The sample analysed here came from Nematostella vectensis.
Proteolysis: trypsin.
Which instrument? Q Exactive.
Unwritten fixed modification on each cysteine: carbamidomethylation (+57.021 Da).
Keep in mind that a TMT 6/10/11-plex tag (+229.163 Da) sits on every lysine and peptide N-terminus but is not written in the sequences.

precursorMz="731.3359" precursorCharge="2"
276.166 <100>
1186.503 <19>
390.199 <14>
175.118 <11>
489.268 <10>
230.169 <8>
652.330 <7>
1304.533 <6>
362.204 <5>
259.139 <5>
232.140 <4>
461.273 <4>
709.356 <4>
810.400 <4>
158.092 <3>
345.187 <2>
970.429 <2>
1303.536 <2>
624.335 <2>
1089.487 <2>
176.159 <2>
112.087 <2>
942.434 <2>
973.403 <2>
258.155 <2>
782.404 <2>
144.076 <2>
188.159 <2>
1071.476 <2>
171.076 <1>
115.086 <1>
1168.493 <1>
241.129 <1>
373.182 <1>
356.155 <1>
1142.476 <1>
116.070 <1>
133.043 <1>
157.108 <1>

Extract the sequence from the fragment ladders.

Precursor m/z 731.3359, charge 2+, neutral mass 1460.657 Da.

The y ions, taken from the C-terminus, build up from water plus a proton (19.018):
y1 175.118: +156.100 = R
y2 276.166: +101.048 = T
y? 973.403: +697.237 = a stretch of undetermined residues
Remainder from the last y ion to MH+: 488.26 = a gap (could be C(+57.02) + V, or M + Q, after taking off the terminal +229.16, in either order)

Take a proton (1.007) as the start and read the b series from the N-terminus:
b1 390.199: +389.192 = C(+57.02) with the terminal +229.16
b2 489.268: +99.069 = V
b3 652.330: +163.062 = Y
b4 709.356: +57.026 = G
b5 810.400: +101.044 = T
b6 970.429: +160.029 = C(+57.02)
b7 1071.476: +101.047 = T
b8 1186.503: +115.027 = tentatively D
The whole peptide (MH+ - H2O) lies 257.15 above the last b ion, matching a gap (could be R + T, in either order)

Together the steps give CVYGTCT[gap 115.027]TR, with each open stretch written as its mass.

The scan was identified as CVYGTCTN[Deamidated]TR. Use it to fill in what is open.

115.027: N[Deamidated], 115.027 by calculation
The peptide's calculated mass is 1460.659 Da.

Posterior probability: 99%
Explained peaks:
  175.12 y1+
  276.17 y2+
  973.40 y8+
  390.20 b1+
  489.27 b2+
  652.33 b3+
  709.36 b4+
  810.40 b5+
  970.43 b6+
  1071.48 b7+
  1186.50 b8+
  157.11 y1-H2O+
  158.09 y1-NH3+
  258.16 y2-H2O+
  259.14 y2-NH3+
  373.18 y3-H2O+
  1168.49 b8-H2O+
  362.20 a1+
  461.27 a2+
  624.34 a3+
  782.40 a5+
  942.43 a6+
  112.09 Imm-R-NH3
  133.04 Imm-C(cam)
  230.17 cleaved tag